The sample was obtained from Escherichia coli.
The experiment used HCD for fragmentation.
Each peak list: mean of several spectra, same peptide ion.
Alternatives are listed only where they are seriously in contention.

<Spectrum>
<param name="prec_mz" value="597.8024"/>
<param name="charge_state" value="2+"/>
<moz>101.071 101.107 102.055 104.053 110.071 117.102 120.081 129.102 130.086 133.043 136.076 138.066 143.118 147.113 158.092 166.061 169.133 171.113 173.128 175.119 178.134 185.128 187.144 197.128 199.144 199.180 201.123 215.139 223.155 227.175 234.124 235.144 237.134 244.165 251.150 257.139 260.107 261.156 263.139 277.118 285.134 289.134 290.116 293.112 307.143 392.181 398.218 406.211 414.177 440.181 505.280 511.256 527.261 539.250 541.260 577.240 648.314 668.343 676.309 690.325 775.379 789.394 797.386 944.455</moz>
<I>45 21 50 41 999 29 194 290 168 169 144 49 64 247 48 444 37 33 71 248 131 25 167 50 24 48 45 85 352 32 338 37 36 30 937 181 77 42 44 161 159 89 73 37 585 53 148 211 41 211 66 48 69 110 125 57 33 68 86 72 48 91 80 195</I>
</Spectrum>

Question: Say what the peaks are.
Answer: y1 +K at 147.113, y2 +C(+57.02) at 307.143, y3 +V at 406.211, y4 +V at 505.280, y5 +Y at 668.343, y6 +E at 797.386, y7 +F at 944.455, y8^2 +H at 541.260, b2 +LH at 251.150, b3 +F at 398.218, b4 +E at 527.261, b5 +Y at 690.325, b6 +V at 789.394, y1-18 at 129.102, y1-17 at 130.086, y2-18 at 289.134, y2-17 at 290.116, a2 at 223.155, internal VV at 199.144, internal YV-28 at 235.144, internal HF-28 at 257.139, internal VC(+57.02) at 260.107, internal YV at 263.139, internal FE at 277.118, internal HF at 285.134, internal EY at 293.112, internal EYV at 392.181, internal HFE at 414.177, internal FEY at 440.181, internal FEYV at 539.250, internal HFEY at 577.240, immonium K at 101.107, immonium E at 102.055, immonium H at 110.071, immonium F at 120.081, immonium C(cam) at 133.043, immonium Y at 136.076

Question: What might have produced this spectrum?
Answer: {"LHFEYVVC(+57.02)K": "high"}

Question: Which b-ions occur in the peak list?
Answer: b2, b3, b4, b5 and b6.

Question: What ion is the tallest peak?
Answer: Ion immonium H is the peak at m/z 110.071: the immonium ion of histidine.

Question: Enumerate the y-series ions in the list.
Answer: y1, y2, y3, y4, y5, y6, y7 and y8.